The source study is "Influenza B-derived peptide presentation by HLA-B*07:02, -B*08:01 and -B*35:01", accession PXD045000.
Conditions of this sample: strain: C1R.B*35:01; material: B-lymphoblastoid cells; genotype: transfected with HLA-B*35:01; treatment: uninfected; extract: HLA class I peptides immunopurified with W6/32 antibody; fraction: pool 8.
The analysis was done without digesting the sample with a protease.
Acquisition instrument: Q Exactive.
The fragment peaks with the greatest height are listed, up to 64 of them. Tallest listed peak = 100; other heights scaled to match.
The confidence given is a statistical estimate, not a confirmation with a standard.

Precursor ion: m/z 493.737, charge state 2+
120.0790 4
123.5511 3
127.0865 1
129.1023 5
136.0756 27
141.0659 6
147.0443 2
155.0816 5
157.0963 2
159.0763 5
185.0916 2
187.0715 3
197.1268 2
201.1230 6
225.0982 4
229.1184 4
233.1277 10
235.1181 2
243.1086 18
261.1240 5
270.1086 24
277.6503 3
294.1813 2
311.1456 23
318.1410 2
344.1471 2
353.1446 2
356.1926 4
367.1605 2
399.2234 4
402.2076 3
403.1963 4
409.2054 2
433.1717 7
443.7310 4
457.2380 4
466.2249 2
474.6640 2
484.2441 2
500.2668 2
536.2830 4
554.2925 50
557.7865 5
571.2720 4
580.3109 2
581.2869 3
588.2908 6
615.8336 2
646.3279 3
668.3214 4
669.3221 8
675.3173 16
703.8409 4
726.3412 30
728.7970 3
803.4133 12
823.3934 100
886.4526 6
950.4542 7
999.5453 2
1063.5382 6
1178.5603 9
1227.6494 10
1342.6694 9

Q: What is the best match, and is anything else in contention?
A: YPGDPTISH - confident

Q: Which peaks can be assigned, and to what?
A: 823.3934 -> y8 | 554.2925 -> y5 | 726.3412 -> y7 | 136.0756 -> Y immonium | 270.1086 -> internal-PGD | 243.1086 -> y2 | 233.1277 -> a2 | 669.3221 -> y6 | 433.1717 -> b4 | 201.1230 -> internal-IS | 155.0816 -> internal-PG | 261.1240 -> b2 | 536.2830 -> y5-H2O | 399.2234 -> internal-PTIS | 225.0982 -> y2-H2O | 403.1963 -> y8-H2O²⁺ | 356.1926 -> y3 | 457.2380 -> y4 | 277.6503 -> y5²⁺ | 367.1605 -> internal-PGDP | 318.1410 -> b3 | 127.0865 -> internal-PG-CO

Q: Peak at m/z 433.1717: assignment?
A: mz=433.1717; ion=b4; description=the first 4 residues (YPGD), charge 1+